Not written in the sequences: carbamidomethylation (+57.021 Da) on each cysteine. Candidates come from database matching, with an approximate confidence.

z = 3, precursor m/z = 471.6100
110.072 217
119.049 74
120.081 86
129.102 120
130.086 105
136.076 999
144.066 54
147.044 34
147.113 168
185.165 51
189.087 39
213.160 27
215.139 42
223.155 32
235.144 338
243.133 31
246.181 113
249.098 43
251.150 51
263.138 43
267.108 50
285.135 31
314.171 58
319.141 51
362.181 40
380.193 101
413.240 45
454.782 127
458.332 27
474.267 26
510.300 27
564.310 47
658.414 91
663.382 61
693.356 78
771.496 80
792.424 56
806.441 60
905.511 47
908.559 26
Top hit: YVLEHLAELVVK
Est. probability: 99%
Other contenders: none found
Molecular formula: C67H109N15O18 | Precursor error: +0.5 ppm | Share of listed intensity explained: 80% | Bonds covered: 7 of 11 | Observed mass: 1411.808 Da | Order not shown by the fragments: Y1-V2, L3-E4, A7-E8, L9-V10
Fragment assignments: y1 (147.11); y2 (246.18); y4 (458.33); y6 (658.41); y7 (771.50); y8 (908.56); y8^2+ (454.78); b2 (263.14); y1-H2O (129.10); y1-NH3 (130.09); y9-H2O^2+ (510.30); a2 (235.14); int(VL-CO) (185.17); int(VL) (213.16); int(LE-CO) (215.14); int(HL-CO) (223.16); int(LE) (243.13); int(EH-H2O) (249.10); int(HL) (251.15); int(EH) (267.11); int(LAE) (314.17); int(LEH-H2O) (362.18); int(LEH) (380.19); int(AELV) (413.24); imm H (110.07); imm Y (136.08)

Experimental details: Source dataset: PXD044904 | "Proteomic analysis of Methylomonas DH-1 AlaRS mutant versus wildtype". The specimen is from Methylomonas sp. The sample: strain: DH-1; material: cells; medium: nitrate mineral salts medium with 20% methane. Enzyme: trypsin. Spectra from Q Exactive Plus, fragmentation method HCD.